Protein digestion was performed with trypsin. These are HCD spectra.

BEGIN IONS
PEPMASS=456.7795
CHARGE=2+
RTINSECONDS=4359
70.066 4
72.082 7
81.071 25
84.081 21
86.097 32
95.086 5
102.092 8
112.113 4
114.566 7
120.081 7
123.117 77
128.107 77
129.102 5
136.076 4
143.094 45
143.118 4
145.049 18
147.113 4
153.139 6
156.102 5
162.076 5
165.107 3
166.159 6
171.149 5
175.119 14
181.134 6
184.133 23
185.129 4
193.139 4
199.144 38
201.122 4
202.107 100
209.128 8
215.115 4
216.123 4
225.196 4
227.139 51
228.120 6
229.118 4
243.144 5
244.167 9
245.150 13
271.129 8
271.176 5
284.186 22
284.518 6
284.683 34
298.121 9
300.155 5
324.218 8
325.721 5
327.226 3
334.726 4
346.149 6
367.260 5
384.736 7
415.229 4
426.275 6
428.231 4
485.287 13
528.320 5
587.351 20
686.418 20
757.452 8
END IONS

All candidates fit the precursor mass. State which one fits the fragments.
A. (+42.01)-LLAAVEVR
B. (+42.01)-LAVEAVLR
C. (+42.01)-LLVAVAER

Answer: B ((+42.01)-LAVEAVLR). Ion types: b and y; matched: 3 for A, 6 for B and 3 for C.

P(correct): 85%
Peak identities:
m/z 175.119: y1
m/z 587.351: y5
m/z 686.418: y6
m/z 757.452: y7
m/z 156.102: b1
m/z 227.139: b2
m/z 271.176: y2-NH3
m/z 209.128: b2-H2O
m/z 128.107: a1
m/z 199.144: a2
m/z 300.155: internal AVE
m/z 72.082: imm. V
m/z 86.097: imm. L/I